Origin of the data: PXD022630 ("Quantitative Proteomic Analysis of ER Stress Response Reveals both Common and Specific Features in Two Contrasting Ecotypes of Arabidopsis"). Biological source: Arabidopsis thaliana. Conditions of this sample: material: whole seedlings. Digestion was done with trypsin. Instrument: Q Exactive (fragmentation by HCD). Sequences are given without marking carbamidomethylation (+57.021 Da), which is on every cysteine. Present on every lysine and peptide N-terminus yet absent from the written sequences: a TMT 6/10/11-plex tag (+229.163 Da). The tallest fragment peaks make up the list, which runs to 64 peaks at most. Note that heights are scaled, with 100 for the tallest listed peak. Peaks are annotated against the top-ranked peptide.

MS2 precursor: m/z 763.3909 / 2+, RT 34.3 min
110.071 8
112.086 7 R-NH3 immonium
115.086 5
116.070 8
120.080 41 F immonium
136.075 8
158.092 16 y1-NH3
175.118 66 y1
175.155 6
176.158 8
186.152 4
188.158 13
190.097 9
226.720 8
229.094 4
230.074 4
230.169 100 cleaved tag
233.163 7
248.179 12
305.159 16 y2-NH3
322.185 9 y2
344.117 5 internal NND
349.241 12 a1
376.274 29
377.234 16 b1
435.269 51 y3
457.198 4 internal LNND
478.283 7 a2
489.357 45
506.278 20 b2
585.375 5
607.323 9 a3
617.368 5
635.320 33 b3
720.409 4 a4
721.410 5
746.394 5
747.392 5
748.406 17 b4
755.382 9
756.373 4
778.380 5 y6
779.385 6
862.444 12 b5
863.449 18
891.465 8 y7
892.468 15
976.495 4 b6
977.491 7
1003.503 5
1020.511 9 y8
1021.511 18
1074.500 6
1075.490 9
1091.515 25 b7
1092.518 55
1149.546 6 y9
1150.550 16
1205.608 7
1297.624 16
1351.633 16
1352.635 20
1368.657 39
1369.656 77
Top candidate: FEELNNDLFR
Est. probability: 99%
Modifications: only the fixed ones | Elemental formula: C66[13C]4H105N16[15N]O21 | Calculated mass: 1524.7775 Da | Precursor mass error: -6.7 ppm | Share of listed intensity explained: 48% | Bond coverage: 9 of 9 | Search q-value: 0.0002 | Residues the ladder does not order: none